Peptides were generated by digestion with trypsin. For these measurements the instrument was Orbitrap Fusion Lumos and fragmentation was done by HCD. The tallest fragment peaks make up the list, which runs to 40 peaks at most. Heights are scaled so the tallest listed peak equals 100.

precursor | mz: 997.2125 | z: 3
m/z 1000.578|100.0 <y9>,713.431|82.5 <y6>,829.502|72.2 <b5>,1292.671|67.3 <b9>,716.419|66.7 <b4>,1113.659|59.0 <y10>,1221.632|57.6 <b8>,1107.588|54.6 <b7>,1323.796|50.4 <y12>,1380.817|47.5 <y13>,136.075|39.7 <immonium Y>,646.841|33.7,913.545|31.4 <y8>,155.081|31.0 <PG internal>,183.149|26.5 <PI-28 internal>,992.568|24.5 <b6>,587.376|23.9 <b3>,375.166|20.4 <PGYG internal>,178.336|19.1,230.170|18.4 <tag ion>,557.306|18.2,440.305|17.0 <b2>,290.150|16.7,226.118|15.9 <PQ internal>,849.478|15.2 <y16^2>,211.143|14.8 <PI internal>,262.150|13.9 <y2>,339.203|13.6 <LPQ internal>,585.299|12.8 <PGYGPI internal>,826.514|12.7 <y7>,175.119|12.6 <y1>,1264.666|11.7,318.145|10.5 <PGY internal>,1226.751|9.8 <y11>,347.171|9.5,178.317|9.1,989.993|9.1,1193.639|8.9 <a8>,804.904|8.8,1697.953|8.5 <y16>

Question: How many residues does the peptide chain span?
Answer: It has 25 residues.

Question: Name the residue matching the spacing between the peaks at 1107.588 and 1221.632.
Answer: Between the peaks lies a gap of 114.044, matching asparagine (N), for which the residue mass is 114.043.

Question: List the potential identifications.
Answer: [TMT6plex]-PLFELYDNAPGYGPIISSLPQLLSR
Estimated probability: 99%

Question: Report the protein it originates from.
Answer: Cleavage and polyadenylation specificity factor subunit 5 (NUDT21, O43809), residues 197 to 221.

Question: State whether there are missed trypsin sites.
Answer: None.

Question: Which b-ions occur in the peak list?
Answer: b2, b3, b4, b5, b6, b7, b8 and b9.